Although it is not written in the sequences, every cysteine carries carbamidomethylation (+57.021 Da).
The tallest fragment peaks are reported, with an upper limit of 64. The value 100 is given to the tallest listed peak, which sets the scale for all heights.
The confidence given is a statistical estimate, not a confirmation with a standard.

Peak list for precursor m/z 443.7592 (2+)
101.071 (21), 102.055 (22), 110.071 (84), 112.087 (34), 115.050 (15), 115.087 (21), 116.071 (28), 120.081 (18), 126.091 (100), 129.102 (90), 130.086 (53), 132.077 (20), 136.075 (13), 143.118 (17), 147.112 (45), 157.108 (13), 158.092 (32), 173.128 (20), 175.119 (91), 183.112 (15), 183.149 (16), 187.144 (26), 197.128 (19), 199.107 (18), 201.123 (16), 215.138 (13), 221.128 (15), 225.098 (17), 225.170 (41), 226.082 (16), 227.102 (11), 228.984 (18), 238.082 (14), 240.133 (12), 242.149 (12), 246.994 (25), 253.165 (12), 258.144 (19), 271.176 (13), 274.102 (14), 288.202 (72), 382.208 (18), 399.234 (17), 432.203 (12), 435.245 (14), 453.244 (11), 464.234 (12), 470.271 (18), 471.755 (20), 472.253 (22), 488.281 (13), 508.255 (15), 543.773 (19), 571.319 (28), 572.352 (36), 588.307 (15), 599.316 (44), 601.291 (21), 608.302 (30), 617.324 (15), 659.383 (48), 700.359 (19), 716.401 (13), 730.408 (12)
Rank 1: RIEAELR
Confidence: 65%
Could also be: RLEAELR (confidence 35%)
Leucine and isoleucine cannot be told apart here.
Annotated peaks, taking the likeliest candidate:
| m/z | ion |
|---|---|
| 175.119 | y1 |
| 288.202 | y2 |
| 488.281 | y4 |
| 617.324 | y5 |
| 730.408 | y6 |
| 399.234 | b3 |
| 470.271 | b4 |
| 599.316 | b5 |
| 157.108 | y1-H2O |
| 158.092 | y1-NH3 |
| 271.176 | y2-NH3 |
| 253.165 | b2-NH3 |
| 382.208 | b3-NH3 |
| 453.244 | b4-NH3 |
| 571.319 | a5 |
| 435.245 | precursor-NH3++ |
| 102.055 | imm(E) |
| 112.087 | imm(R-NH3) |

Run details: Biological source: Brugia malayi. Sample details: material: microfilariae; time: microfilariae; treatment: PNGase F deglycosylation in 18O water; extract: total tryptic peptides (no enrichment). Digest: trypsin. The mass spectrometer used was Q Exactive, with HCD as the fragmentation method.